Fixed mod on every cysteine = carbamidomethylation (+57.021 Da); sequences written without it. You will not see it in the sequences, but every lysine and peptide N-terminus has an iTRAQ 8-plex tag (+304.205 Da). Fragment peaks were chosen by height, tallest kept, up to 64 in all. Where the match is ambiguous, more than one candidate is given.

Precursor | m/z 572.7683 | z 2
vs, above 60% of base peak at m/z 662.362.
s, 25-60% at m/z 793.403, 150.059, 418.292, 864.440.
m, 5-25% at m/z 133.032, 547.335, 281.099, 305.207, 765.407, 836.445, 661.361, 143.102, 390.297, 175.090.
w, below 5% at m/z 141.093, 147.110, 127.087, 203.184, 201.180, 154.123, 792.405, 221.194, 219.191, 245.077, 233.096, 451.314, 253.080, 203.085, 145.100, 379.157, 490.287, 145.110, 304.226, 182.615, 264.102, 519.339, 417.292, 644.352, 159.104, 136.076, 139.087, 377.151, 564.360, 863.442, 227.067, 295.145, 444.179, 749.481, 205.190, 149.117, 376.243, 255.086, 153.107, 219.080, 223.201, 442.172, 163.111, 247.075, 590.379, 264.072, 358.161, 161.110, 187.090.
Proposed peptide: IEDMAMM
Conf.: 0.50
Close rivals: LEDMAMM - 0.50
Measured neutral mass: 1143.522 Da
Fragment assignments for the first candidate: [(150.059, "y1"), (175.090, "int. MA-CO"), (203.085, "int. MA"), (219.080, "int. DM-CO"), (227.067, "int. ED-H2O"), (245.077, "int. ED"), (247.075, "int. DM"), (281.099, "y2"), (390.297, "a1"), (418.292, "b1"), (519.339, "a2"), (547.335, "b2"), (644.352, "b3-H2O"), (662.362, "b3"), (765.407, "a4"), (793.403, "b4"), (836.445, "a5"), (864.440, "b5")]

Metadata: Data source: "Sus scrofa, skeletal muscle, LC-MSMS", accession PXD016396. Species: Sus scrofa domesticus. Conditions of this sample: run type: fraction series; strain: Duroc x Landrace x Large White crossbred; material: longissimus dorsi skeletal muscle; multiplexed diets: control (1.31% lysine), lysine deficiency (0.83% lysine), lysine rescue, pooled reference; fraction: 8. Digestion: trypsin. Acquisition details: instrument Orbitrap Fusion, fragmentation HCD.